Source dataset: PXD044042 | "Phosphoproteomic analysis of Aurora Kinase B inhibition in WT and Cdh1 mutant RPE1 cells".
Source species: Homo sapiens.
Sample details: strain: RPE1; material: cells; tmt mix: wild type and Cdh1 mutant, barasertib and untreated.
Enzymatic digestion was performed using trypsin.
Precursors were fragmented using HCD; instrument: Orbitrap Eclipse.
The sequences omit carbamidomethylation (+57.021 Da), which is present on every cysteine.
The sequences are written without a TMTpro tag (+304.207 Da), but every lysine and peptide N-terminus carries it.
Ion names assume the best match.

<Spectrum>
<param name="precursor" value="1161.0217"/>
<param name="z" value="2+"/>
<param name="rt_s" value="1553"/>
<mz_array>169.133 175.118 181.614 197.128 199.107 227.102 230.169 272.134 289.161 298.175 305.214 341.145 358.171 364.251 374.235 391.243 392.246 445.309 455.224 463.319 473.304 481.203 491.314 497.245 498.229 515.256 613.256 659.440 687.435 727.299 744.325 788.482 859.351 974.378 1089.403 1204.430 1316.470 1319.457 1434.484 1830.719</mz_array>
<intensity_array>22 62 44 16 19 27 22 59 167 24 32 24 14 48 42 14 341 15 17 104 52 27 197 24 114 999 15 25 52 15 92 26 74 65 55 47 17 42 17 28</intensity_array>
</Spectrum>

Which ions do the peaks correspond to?
169.133: int(VP-CO)
175.118: y1
197.128: int(VP)
199.107: int(PE-CO)
227.102: int(PE)
272.134: y2-NH3
289.161: y2
298.175: int(PVT)
305.214: whole tag
341.145: int(PEN)
364.251: a1
392.246: b1
463.319: a2
473.304: b2-H2O
491.314: b2
497.245: y4-H2O
498.229: y4-NH3
515.256: y4
613.256: y5-NH3
659.440: a4
687.435: b4
727.299: y6-NH3
744.325: y6
788.482: b5
859.351: y7
974.378: y8
1089.403: y9
1204.430: y10
1319.457: y11
1434.484: y12
1830.719: y16

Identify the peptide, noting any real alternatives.
SVPVTVDDDDDDNDPENR (very high)

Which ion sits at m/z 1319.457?
m/z 1319.457 represents y11, namely the last 11 residues (DDDDDNDPENR), charge 1+.